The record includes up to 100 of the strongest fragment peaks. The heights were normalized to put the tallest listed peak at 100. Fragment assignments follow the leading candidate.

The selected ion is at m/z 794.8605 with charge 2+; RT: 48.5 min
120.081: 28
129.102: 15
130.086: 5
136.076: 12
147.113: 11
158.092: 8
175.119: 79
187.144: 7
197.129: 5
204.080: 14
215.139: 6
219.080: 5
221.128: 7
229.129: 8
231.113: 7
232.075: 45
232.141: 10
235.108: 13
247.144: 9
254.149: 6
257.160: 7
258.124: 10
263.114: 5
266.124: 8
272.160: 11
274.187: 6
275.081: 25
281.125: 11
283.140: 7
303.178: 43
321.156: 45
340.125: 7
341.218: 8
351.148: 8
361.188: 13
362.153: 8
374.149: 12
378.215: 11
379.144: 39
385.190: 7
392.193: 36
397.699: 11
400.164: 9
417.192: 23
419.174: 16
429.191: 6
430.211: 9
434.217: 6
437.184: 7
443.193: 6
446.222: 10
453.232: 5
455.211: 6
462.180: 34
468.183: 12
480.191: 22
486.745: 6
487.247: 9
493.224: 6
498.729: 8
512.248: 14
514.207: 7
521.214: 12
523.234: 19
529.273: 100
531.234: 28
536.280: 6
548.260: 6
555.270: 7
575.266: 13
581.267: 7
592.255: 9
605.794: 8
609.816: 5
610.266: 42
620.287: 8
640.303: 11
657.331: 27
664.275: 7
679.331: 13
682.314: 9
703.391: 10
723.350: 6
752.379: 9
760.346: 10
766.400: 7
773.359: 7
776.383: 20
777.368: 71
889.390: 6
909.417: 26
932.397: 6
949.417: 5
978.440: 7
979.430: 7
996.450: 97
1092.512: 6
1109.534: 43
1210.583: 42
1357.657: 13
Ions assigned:
- 175.119: y1 +R
- 303.178: y2 +Q
- 529.273: y4 +PE
- 657.331: y5 +Q
- 397.699: y6²⁺ +H
- 909.417: y7 +D
- 455.211: y7²⁺
- 996.450: y8 +S
- 498.729: y8²⁺
- 1109.534: y9 +I
- 555.270: y9²⁺
- 1210.583: y10 +T
- 605.794: y10²⁺
- 1357.657: y11 +F
- 679.331: y11²⁺
- 232.075: b2 +[Carbamyl]-GM
- 379.144: b3 +F
- 480.191: b4 +T
- 932.397: b8
- 158.092: y1-NH3
- 512.248: y4-NH3
- 640.303: y5-NH3
- 776.383: y6-H2O
- 777.368: y6-NH3
- 978.440: y8-H2O
- 979.430: y8-NH3
- 1092.512: y9-NH3
- 462.180: b4-H2O
- 575.266: b5-H2O
- 204.080: a2
- 351.148: a3
- 187.144: int TI-CO
- 197.129: int TI-H2O
- 215.139: int TI
- 266.124: int HQ
- 340.125: int SDH
- 468.183: int SDHQ
- 120.081: F immonium
Top candidate: [Carbamyl]-GMFTISDHQPEQR
ID confidence: high, 99%
Runners-up: none in contention
Molecular formula: C66H101N21O23S; Theoretical neutral mass: 1587.7100 Da; Mass error: -2.2 ppm; Cleavages seen: 10 of 12; From protein: Pericentrin (PCNT, O95613); Residues: 170-182; Precursor neutral mass: 1587.706 Da; Stretches of unproven order: G1-M2, P10-E11

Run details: Sample origin: Homo sapiens. Sample details: clinical group: histologically normal; time: adult; material: CD4+ T cells; extract: basic reversed-phase peptide fractionation; method: basic reversed-phase fractionation, LTQ Orbitrap Elite; fraction: 03. Cleavage enzyme: trypsin. Tandem mass spectra were obtained by HCD.